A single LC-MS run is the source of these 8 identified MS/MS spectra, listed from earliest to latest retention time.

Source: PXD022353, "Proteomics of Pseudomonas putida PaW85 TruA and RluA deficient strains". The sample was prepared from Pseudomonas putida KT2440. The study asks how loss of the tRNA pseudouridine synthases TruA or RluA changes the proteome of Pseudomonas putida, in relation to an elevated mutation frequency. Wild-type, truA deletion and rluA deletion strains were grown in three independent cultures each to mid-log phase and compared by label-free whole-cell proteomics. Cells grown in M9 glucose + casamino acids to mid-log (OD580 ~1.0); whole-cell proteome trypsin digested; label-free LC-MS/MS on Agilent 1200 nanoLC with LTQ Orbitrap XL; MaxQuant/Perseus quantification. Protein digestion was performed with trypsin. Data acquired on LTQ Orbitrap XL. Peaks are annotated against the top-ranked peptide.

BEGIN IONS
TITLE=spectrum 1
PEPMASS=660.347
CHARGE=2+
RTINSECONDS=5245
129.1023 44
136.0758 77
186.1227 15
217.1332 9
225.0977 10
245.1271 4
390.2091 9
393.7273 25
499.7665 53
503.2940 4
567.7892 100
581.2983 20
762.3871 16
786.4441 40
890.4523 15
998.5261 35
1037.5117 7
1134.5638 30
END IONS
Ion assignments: 390.21 = y4; 503.29 = y5 +I; 762.39 = y7 +C[+57.0215]V; 890.45 = y8 +Q; 1037.51 = y9 +F; 1134.56 = y10 +P; 567.79 = y10++; 186.12 = b2 +GK
Match: GKPFQC[+57.0215]VIGTGR
Match probability: 99%
Explained intensity: 38%
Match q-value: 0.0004
Organism: Pseudomonas putida

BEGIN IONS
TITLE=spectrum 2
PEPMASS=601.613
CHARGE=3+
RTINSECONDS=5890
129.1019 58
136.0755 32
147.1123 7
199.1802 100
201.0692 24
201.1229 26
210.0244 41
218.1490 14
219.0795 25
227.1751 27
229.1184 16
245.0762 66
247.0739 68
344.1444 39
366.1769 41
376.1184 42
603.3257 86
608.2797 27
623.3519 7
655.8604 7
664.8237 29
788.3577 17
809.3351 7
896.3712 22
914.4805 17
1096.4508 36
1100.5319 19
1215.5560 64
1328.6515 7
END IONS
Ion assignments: 147.11 = y1 +K; 218.15 = y2 +A; 623.35 = y5 +NYK; 914.48 = y7 +YQ; 1100.53 = y9 +GE; 1215.56 = y10 +D; 608.28 = y10++; 1328.65 = y11 +I; 664.82 = y11++; 247.07 = b2 +MD; 376.12 = b3 +E; 129.10 = y1-H2O; 201.12 = y2-NH3; 219.08 = a2; 344.14 = int DEV; 136.08 = immonium Y
Match: MDEVIDGEYQNYKAK
Match probability: 99%
Explained intensity: 50%
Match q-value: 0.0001
Organism: Pseudomonas putida

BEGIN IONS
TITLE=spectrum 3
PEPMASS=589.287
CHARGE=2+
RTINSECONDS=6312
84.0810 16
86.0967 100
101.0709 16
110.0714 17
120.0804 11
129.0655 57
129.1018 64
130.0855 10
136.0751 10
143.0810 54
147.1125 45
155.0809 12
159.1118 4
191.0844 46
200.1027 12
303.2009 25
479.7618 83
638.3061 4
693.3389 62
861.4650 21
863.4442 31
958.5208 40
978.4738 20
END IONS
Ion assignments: 147.11 = y1 +K; 303.20 = y3 +GV; 693.34 = y6 +C[+57.0215]MV; 863.44 = y8 +GI; 978.47 = y9 +D; 129.07 = b2 +AG; 200.10 = b3 +A; 129.10 = y1-H2O; 130.09 = y1-NH3; 101.07 = a2; 84.08 = immonium K-NH3; 86.10 = immonium L/I
Match: AGADGIC[+57.0215]MVGVK
Match probability: 99%
Explained intensity: 60%
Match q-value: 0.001
Organism: Pseudomonas putida

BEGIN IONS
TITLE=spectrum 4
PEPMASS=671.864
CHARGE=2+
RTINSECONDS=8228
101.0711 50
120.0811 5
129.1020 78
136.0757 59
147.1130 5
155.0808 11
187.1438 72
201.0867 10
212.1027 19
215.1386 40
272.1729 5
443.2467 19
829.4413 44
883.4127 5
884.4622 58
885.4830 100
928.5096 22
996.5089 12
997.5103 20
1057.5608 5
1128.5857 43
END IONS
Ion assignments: 272.17 = y2 +PR; 928.51 = y8; 1057.56 = y9 +E; 1128.59 = y10 +A; 215.14 = b2 +TL; 829.44 = b8; 187.14 = a2
Match: TLAEVSVEEIPR
Match probability: 90%
Explained intensity: 34%
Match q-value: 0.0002
Organism: Pseudomonas putida

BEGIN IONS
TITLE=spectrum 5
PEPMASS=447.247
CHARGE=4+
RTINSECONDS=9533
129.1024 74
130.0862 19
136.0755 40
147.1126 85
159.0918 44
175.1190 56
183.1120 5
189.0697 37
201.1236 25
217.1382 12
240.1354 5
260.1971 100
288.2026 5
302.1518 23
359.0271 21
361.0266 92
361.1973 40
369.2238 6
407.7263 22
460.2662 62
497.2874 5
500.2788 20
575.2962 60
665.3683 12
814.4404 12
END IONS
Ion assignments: 175.12 = y1 +R; 361.20 = y2 +W; 460.27 = y3 +V; 575.30 = y4 +D; 814.44 = b7; 407.73 = b7++; 159.09 = immonium W
Match: RKADTIELGNLDVWR
Match probability: 90%
Explained intensity: 34%
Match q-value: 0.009
Organism: Pseudomonas putida

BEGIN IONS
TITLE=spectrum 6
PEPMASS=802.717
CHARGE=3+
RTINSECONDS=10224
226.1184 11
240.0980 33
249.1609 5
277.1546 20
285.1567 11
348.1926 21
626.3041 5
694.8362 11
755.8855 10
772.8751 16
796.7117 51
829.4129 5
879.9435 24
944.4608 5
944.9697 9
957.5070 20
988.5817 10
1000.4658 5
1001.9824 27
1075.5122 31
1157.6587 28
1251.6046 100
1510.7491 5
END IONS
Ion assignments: 1251.60 = y11; 626.30 = y11++; 694.84 = y12++ +H; 772.88 = y14++ +GV; 829.41 = y15++ +I; 879.94 = y16++ +T; 944.46 = y17++ +E; 1001.98 = y18++ +D; 1075.51 = y19++ +F; 1000.47 = b18++; 240.10 = b2-NH3; 796.71 = p-H2O+++; 348.19 = int FVT; 944.97 = y17++ iso1
Match: QQFDETIGVHPTAAEEFVTMR
Match probability: 90%
Explained intensity: 74%
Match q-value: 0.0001
Organism: Pseudomonas putida

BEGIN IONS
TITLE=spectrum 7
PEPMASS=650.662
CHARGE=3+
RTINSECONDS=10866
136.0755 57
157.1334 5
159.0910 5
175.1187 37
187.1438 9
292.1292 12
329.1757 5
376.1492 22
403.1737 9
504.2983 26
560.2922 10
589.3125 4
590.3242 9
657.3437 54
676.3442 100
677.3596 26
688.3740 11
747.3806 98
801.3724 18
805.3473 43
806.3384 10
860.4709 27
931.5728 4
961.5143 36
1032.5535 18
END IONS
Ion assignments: 175.12 = y1 +R; 504.30 = y4 +VVM; 676.34 = y6 +GD; 747.38 = y7 +A; 860.47 = y8 +L; 961.51 = y9 +T; 1032.55 = y10 +A; 292.13 = b2 +YQ; 805.35 = b6; 136.08 = immonium Y
Match: YQQEQQIATLAGDVVMR
Match probability: 99%
Explained intensity: 69%
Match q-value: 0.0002
Organism: Pseudomonas putida

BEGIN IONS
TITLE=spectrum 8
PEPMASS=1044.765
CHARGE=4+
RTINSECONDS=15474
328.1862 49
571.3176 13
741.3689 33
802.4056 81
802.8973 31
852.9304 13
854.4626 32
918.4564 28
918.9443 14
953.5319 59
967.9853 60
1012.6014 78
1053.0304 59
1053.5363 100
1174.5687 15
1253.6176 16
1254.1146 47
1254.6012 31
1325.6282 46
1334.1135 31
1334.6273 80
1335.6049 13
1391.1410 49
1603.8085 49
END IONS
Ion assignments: 571.32 = y5; 1603.81 = y15; 802.41 = y15++; 852.93 = y16++ +T; 918.46 = y17++ +M; 967.99 = y18++ +V; 1053.03 = y20++ +GL; 1174.57 = y22++ +DQ; 1253.62 = y24++ +GT; 1391.14 = y26++ +DC[+57.0215]; 328.19 = b3 +LVD; 741.37 = b7; 854.46 = b8 +L; 953.53 = b9 +V; 1053.54 = y10-NH3
Match: LVDVAQDLVVTEIDC[+57.0215]GTDQGLVMTPHIEGGDVVEPLGER
Match probability: 90%
Explained intensity: 64%
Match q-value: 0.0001
Organism: Pseudomonas putida